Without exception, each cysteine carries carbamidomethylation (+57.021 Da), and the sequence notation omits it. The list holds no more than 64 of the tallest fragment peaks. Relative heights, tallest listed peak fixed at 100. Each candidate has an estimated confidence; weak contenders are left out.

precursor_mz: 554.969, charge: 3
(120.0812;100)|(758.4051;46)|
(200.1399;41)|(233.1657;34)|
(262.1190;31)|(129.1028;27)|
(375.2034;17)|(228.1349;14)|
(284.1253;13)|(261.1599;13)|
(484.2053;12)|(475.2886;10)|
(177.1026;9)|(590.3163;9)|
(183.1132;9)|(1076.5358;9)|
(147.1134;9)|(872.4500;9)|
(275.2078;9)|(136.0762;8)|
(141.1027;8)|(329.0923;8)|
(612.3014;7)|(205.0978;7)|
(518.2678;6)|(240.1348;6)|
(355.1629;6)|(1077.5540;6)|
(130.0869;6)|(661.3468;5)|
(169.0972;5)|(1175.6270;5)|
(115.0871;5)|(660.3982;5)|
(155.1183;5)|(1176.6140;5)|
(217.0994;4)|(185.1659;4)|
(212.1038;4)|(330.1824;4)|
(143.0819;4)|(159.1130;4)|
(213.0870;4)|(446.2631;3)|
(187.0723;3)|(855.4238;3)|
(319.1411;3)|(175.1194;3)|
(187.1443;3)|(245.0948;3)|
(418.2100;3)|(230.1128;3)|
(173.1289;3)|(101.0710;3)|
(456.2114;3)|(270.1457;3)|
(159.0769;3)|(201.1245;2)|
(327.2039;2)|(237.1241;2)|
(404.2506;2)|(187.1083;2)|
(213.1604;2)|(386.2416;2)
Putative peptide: IFNIVGFNPADAEKK - firm, 99%
Backbone bonds with an ion: 11 of 14
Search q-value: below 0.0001
Fragment ions: 147.1134 y1; 275.2078 y2; 404.2506 y3; 475.2886 y4; 590.3163 y5; 661.3468 y6; 758.4051 y7; 872.4500 y8; 1076.5358 y10; 261.1599 b2; 375.2034 b3; 129.1028 y1-18; 130.0869 y1-17; 386.2416 y3-18; 855.4238 y8-17; 233.1657 a2; 141.1027 internal-PA-28; 159.0769 internal-AD-28; 169.0972 internal-PA; 177.1026 internal-GF-28; 185.1659 internal-IV-28; 187.0723 internal-AD; 200.1399 internal-NI-28; 205.0978 internal-GF; 212.1038 internal-NP; 213.1604 internal-IV; 228.1349 internal-NI; 262.1190 internal-FN; 284.1253 internal-PAD; 319.1411 internal-GFN; 327.2039 internal-NIV; 355.1629 internal-PADA; 418.2100 internal-VGFN; 484.2053 internal-PADAE; 612.3014 internal-PADAEK; 120.0812 imm. F

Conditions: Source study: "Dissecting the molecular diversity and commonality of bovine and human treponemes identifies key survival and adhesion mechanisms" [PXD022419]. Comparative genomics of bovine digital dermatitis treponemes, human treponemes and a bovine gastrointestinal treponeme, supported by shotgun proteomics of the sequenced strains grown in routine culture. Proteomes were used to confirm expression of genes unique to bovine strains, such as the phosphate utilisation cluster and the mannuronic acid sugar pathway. Recorded for this sample: material: cell pellet. Proteolysis: trypsin. Instrument = Q Exactive.